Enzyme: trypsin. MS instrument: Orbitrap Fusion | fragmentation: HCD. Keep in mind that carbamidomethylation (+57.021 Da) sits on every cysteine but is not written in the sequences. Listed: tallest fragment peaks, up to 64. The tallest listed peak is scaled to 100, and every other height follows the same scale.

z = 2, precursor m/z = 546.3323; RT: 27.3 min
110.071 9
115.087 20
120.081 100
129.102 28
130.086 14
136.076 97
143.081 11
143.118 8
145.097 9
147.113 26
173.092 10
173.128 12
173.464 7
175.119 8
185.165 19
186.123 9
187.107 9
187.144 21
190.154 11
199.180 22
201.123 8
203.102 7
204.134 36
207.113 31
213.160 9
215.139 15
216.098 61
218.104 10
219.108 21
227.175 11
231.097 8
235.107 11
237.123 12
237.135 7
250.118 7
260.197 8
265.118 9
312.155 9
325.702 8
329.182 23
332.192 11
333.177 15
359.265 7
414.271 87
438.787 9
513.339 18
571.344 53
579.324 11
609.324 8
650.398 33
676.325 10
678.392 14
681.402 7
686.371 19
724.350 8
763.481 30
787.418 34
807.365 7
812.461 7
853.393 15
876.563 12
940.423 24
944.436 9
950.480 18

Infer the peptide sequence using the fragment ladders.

The precursor ion (m/z 546.3323, charge 2+) has a neutral mass of 1090.650 Da.

Series: y; read from: C-terminus; start: water plus a proton (19.018):
y1 147.113: +128.095 = K
y2 204.134: +57.021 = G
y4 414.271: +210.137 = a gap consistent with L/I + P
y5 513.339: +99.068 = V
y6 650.398: +137.059 = H
y7 763.481: +113.083 = L/I
y8 876.563: +113.082 = L/I
Taking the last y ion from MH+ leaves 215.09 = a gap consistent with N + T, or Q + S

In the b series, reading runs from the N-terminus and begins at a proton (1.007):
b2 216.098: +215.091 = a gap consistent with N + T, or Q + S
b3 329.182: +113.084 = L/I
b5 579.324: +250.142 = a gap consistent with H + L/I
b6 678.392: +99.068 = V

These steps get as far as (215.091 Da)LLHV(210.137 Da)GK, leaving the gaps open. L = Leu or Ile.

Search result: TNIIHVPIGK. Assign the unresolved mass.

215.091: TN, 215.091 by calculation
210.137: PI, 210.137 by calculation
Total: 1090.650 Da calculated, 1090.650 Da from the precursor.

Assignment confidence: high
Fragment ions: {"y(1)": 147.113, "y(2)": 204.134, "y(4)": 414.271, "y(5)": 513.339, "y(6)": 650.398, "y(6)^2+": 325.702, "y(7)": 763.481, "y(8)": 876.563, "y(8)^2+": 438.787, "b(2)": 216.098, "b(3)": 329.182, "b(5)": 579.324, "b(6)": 678.392, "y(1)-H2O": 129.102, "y(1)-NH3": 130.086, "y(2)-H2O": 186.123, "y(2)-NH3": 187.107, "b(3)-NH3": 312.155, "immonium H": 110.071}
Probable second peptide in the scan: AAYTDPDVLK/2 at m/z 546.78, with b(2) 143.081, y(2) 260.197, y(3) 359.265, y(5) 571.344, y(6) 686.371, y(7) 787.418, y(8) 950.480